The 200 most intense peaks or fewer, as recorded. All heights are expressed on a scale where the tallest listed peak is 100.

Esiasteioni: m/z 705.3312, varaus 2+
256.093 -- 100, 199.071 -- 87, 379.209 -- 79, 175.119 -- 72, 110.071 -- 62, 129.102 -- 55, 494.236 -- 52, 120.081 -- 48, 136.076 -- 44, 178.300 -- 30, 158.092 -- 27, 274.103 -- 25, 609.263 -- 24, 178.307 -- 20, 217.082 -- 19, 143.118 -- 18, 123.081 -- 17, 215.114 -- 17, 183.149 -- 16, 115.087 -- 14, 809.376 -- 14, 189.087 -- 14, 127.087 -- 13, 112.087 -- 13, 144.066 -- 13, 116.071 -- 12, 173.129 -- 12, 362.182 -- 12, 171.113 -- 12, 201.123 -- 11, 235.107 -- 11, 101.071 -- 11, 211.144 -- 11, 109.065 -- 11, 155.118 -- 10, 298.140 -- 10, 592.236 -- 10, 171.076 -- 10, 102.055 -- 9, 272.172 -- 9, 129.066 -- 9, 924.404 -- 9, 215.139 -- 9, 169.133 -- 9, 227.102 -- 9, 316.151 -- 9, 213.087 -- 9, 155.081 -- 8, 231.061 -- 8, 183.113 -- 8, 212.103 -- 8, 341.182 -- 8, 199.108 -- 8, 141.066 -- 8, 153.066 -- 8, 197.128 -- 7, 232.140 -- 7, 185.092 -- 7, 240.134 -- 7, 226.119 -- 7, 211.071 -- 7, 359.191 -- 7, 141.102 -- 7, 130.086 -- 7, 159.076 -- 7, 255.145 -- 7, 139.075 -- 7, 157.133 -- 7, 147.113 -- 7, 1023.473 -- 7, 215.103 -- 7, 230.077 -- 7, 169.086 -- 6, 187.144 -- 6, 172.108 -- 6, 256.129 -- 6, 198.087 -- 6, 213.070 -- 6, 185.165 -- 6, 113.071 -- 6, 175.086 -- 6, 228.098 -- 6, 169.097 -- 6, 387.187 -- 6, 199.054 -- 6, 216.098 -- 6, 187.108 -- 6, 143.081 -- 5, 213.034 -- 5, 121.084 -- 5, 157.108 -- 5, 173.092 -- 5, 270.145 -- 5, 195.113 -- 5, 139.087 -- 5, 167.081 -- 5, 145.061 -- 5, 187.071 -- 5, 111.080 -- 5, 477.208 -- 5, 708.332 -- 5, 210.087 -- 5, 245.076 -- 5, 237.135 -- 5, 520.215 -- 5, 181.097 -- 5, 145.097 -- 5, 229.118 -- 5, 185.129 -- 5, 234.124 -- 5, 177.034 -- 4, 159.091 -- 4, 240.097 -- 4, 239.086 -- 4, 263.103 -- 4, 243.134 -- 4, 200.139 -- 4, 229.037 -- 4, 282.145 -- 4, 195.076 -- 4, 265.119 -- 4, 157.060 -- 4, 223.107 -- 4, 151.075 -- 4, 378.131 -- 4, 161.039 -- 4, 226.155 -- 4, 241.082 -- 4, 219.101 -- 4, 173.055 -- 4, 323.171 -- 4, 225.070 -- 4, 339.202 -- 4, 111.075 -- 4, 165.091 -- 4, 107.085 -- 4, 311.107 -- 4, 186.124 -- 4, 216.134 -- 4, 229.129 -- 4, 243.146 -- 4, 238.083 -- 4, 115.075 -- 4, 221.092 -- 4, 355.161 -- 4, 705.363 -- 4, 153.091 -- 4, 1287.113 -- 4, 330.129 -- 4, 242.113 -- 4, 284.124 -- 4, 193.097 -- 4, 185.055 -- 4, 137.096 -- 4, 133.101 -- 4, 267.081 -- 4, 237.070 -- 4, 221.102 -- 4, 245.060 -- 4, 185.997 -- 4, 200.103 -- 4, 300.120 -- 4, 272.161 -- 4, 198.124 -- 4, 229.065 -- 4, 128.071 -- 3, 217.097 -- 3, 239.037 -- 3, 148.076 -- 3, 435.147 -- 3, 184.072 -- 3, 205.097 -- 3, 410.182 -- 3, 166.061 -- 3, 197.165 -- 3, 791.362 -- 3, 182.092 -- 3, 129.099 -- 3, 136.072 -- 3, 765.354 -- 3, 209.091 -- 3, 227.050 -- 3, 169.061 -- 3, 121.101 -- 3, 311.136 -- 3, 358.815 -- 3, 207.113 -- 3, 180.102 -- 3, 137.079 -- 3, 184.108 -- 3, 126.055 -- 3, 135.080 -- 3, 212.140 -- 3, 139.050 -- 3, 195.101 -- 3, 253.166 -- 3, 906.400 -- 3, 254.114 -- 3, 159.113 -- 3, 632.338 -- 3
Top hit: DTGLVDTVN[+0.9840]DFGR, 0.99
PTMs: deamidation on N9; Molecular formula: C59H92N16O24; Calculated monoisotopic mass: 1408.6470 Da; Matched intensity: 45%; Bonds covered: 11 of 12; Protein match: Hemocytin (O3P69_017069, A0AAW0TU39); Protein positions: 4521-4533; Residues the ladder does not order: D1-T2
Peak identities: imm R-NH3 = 112.09 | imm F = 120.08 | imm F iso1 = 121.08 | internal TG-H2O = 141.07 | internal GL-CO = 143.12 | y1-H2O = 157.11 | y1-NH3 = 158.09 | internal TG = 159.08 | internal GL = 171.11 | internal TV-CO = 173.13 | y1 = 175.12 | internal TV-H2O = 183.11 | internal VD-CO = 187.11 | a2 = 189.09 | b2-H2O = 199.07 | internal TV = 201.12 | internal FG = 205.10 | internal VD = 215.10 | y2-NH3 = 215.11 | b2 = 217.08 | internal N[+0.9840]D = 231.06 | y2 = 232.14 | internal DF-CO = 235.11 | b3-H2O = 256.09 | internal DF = 263.10 | internal TGL = 272.16 | b3 = 274.10 | internal VDT-H2O = 298.14 | internal VDT = 316.15 | internal VN[+0.9840]D = 330.13 | a4 = 359.19 | y3-NH3 = 362.18 | internal N[+0.9840]DF = 378.13 | y3 = 379.21 | b4 = 387.19 | y4-NH3 = 477.21 | y4 = 494.24 | y5-NH3 = 592.24 | y5 = 609.26 | y6 = 708.33 | y7-H2O = 791.36 | y7 = 809.38 | y8-H2O = 906.40 | y8 = 924.40 | y9 = 1023.47

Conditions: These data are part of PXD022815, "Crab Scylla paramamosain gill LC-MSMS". The sample is from Scylla paramamosain. Gill proteins extracted with 8 M urea and sonication, cleaned up, separated by SDS-PAGE in five fractions, in-gel trypsin digestion, fractions pooled; C18 nanoLC with 194 min gradient on Orbitrap Fusion Lumos, DDA HCD; MaxQuant LFQ. For digestion, trypsin was used. Acquisition: HCD on Orbitrap Fusion Lumos.